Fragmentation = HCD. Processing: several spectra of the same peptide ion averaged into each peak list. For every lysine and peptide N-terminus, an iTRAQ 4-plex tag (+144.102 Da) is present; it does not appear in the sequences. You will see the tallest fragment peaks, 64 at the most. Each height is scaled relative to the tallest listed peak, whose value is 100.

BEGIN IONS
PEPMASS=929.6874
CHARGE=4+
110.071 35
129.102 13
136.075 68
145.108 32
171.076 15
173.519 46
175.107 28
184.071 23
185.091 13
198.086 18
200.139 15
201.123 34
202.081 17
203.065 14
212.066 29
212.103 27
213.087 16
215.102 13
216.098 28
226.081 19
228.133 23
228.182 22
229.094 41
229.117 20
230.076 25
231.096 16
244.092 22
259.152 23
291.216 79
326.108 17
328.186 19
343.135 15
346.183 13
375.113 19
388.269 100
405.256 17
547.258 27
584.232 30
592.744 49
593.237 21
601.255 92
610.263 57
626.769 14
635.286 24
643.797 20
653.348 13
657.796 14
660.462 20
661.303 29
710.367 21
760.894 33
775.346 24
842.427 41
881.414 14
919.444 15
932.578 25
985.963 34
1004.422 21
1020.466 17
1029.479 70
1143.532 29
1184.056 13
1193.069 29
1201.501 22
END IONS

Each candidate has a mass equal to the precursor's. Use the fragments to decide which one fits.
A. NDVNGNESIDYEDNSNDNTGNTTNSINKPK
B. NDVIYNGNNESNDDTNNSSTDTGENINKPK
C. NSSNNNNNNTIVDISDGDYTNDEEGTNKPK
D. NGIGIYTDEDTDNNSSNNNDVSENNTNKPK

The answer is C.

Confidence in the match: almost certain, 99%
Peak annotations:
- 136.075: immonium Y
- 145.108: tag ion
- 184.071: internal SN-H2O
- 198.086: internal NT-H2O
- 201.123: internal IS
- 202.081: internal SN
- 203.065: internal SD
- 215.102: internal VD
- 216.098: internal NT
- 229.094: internal NN
- 229.117: internal DI
- 230.076: internal ND
- 259.152: b1
- 291.216: y1
- 328.186: internal IVD
- 343.135: internal NNN
- 346.183: b2
- 375.113: internal SDGD
- 388.269: y2
- 547.258: b4
- 653.348: y9(2+)
- 660.462: y3
- 661.303: b5
- 710.367: y10(2+)
- 760.894: y11(2+)
- 775.346: b6
- 842.427: y12(2+)
- 919.444: y14-H2O(2+)
- 932.578: y6
- 985.963: y15(2+)
- 1020.466: y16-H2O(2+)
- 1029.479: y16(2+)
- 1143.532: y18(2+)
- 1184.056: y19-H2O(2+)
- 1193.069: y19(2+)
- 1201.501: b10-NH3